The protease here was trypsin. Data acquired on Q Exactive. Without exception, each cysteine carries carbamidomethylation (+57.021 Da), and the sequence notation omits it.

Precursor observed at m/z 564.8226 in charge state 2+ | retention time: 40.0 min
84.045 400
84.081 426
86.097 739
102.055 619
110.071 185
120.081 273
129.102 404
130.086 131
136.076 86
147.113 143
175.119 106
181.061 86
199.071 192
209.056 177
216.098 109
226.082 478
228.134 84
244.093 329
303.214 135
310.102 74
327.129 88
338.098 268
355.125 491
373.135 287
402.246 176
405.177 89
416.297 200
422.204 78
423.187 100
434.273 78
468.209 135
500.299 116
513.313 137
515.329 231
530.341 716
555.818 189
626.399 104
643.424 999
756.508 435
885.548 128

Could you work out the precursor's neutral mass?
1127.631 Da, calculated as (m/z − 1.00728) × 2.

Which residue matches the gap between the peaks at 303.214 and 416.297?
The gap equals 113.083 and corresponds to leucine or isoleucine (L/I), which has a residue mass of 113.084.

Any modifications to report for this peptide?
No.

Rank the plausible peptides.
ENELLNLRK 0.99

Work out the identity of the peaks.
147.113 -> y1 | 303.214 -> y2 | 416.297 -> y3 | 530.341 -> y4 | 643.424 -> y5 | 756.508 -> y6 | 885.548 -> y7 | 500.299 -> y8^2+ | 244.093 -> b2 | 373.135 -> b3 | 129.102 -> y1-H2O | 130.086 -> y1-NH3 | 513.313 -> y4-NH3 | 626.399 -> y5-NH3 | 434.273 -> y7-H2O^2+ | 226.082 -> b2-H2O | 355.125 -> b3-H2O | 468.209 -> b4-H2O | 102.055 -> a1 | 216.098 -> a2 | 555.818 -> parent-H2O^2+ | 228.134 -> int(LN) | 84.045 -> Imm-E-H2O | 84.081 -> Imm-K-NH3 | 86.097 -> Imm-L/I

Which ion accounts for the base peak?
The peak at m/z 643.424 is y5: the last 5 residues (LNLRK), charge 1+.

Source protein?
transketolase (A0A8C4HC20), residues 110 to 118 (shared; other genes: 5).

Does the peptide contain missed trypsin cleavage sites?
1 in total, after R8.